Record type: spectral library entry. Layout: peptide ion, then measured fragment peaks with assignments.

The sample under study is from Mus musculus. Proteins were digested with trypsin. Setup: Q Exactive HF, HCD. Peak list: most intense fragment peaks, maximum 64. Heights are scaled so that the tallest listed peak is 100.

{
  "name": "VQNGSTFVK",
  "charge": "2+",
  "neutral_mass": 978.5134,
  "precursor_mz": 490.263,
  "peakList": [[120.080,29,"imm F"],[129.102,62,"y_1-H2O"],[130.086,41,"y_1-NH3"],[133.076,15],[136.075,39],[147.112,100,"y_1"],[170.092,14],[173.091,5],[175.118,12],[183.149,6],[194.080,7],[201.122,24],[211.107,14,"b_2-NH3"],[218.094,7],[219.115,9],[223.154,18],[228.133,23,"b_2"],[229.117,42],[242.185,6],[246.180,12,"y_2"],[251.149,13],[260.195,43],[310.174,13],[343.205,5],[374.283,15],[381.212,5],[393.248,8,"y_3"],[400.984,5],[401.984,12],[418.868,5],[419.994,14],[420.991,7],[426.695,6],[427.872,7],[431.721,13,"y_8-H2O++"],[436.875,14],[442.275,6],[445.880,12],[453.172,5],[453.854,5],[454.883,6],[462.859,5],[463.885,9],[472.284,9],[472.886,10],[494.296,5,"y_4"],[495.254,6],[538.260,5],[563.241,6],[610.283,5],[634.280,6],[636.815,7],[638.349,16,"y_6"],[697.312,13],[729.387,24],[733.330,5],[735.364,9,"y_7-NH3"],[752.391,45,"y_7"],[808.348,5],[825.371,9],[842.470,10],[845.478,6],[863.425,14,"y_8-NH3"],[938.455,6]]
}
Match probability: 0.99

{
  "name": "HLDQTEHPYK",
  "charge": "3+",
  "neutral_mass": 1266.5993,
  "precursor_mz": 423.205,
  "peakList": [[129.065,16],[129.102,100,"y_1-H2O"],[130.086,49,"y_1-NH3"],[133.060,6],[136.075,15,"imm Y"],[147.112,84,"y_1"],[173.128,6],[175.118,7],[180.101,39],[197.127,83],[215.138,47],[223.154,22,"a_2"],[225.122,15],[228.169,7],[230.076,17],[233.127,18],[235.118,9],[249.158,11],[251.149,21,"b_2"],[260.195,6],[261.123,16],[275.206,23],[279.132,6],[302.174,6],[310.174,20,"y_2"],[329.144,7],[340.148,10],[341.192,6],[348.165,8,"b_3-H2O"],[358.717,7],[365.679,6],[366.177,10,"b_3"],[374.274,9],[383.201,7],[390.222,8],[396.196,8],[404.709,10],[404.868,16],[407.227,31,"y_3"],[409.169,8],[413.714,28],[413.873,55],[414.234,75],[417.198,7,"precursor-H2O+++"],[431.193,10,"b_7++"],[431.883,27],[440.887,7],[454.191,7],[454.275,9],[471.290,6],[488.317,16],[494.231,9,"b_4"],[508.239,6],[526.275,9,"y_4-H2O"],[565.307,6],[577.270,6,"b_5-H2O"],[583.317,19],[586.317,15],[603.343,61],[666.354,11],[680.315,6],[724.324,14,"b_6"],[730.353,12],[774.373,6,"y_6"]]
}
Match probability: 0.99